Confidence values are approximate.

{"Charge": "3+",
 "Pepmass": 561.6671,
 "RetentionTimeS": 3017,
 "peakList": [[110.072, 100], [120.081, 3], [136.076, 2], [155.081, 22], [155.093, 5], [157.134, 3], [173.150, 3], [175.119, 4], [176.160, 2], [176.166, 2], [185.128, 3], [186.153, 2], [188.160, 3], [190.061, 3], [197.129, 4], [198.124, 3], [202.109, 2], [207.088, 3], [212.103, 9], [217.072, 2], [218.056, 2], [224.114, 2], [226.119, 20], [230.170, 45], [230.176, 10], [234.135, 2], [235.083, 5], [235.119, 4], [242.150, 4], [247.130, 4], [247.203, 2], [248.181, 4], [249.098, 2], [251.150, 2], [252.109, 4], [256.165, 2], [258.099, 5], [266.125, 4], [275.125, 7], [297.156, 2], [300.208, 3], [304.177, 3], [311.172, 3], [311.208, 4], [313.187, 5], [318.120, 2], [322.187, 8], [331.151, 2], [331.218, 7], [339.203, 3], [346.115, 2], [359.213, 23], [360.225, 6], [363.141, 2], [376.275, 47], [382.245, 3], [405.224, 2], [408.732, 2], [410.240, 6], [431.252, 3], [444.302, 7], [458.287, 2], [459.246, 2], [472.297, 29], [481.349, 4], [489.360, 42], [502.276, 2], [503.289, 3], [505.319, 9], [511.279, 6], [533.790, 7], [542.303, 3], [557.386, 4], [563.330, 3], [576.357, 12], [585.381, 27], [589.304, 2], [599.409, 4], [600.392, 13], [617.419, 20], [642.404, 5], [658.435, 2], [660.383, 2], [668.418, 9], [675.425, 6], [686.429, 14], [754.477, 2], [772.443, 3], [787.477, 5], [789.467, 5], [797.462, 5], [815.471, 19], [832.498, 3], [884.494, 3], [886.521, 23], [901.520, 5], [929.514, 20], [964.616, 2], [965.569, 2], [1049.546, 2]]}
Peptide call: [TMT6plex]-ELLTENHQLK[TMT6plex] (prob. 99%)
Mods: a TMT 6/10/11-plex tag on the N-terminus and a TMT 6/10/11-plex tag on K10 | Calculated mass: 1681.9769 Da | Mass error: +1.5 ppm | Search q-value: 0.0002 | Protein match: Optineurin (OPTN, Q96CV9) | Residues: 46-55 | Species: Homo sapiens | Residues the ladder does not order: none
Peak identities: imm. H (110.072); NH-CO internal (224.114); cleaved tag (230.170); QL internal (242.150); NH internal (252.109); HQ internal (266.125); a1 (331.218); b1 (359.213); y1 (376.275); a2 (444.302); b2 (472.297); y2 (489.360); b7^2 (533.790); a3 (557.386); b3 (585.381); b8-NH3^2 (589.304); y3-H2O (599.409); y3-NH3 (600.392); y3 (617.419); a4 (658.435); b4-H2O (668.418); b4 (686.429); y4 (754.477); a5 (787.477); b5-H2O (797.462); b5 (815.471); a6 (901.520); b6 (929.514); b7-NH3 (1049.546)

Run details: The sample material stems from Homo sapiens. Experimental condition: run type: fraction series; material: cells; fraction: 4. Digest: trypsin. Note that the data were acquired on Q Exactive HF with HCD fragmentation.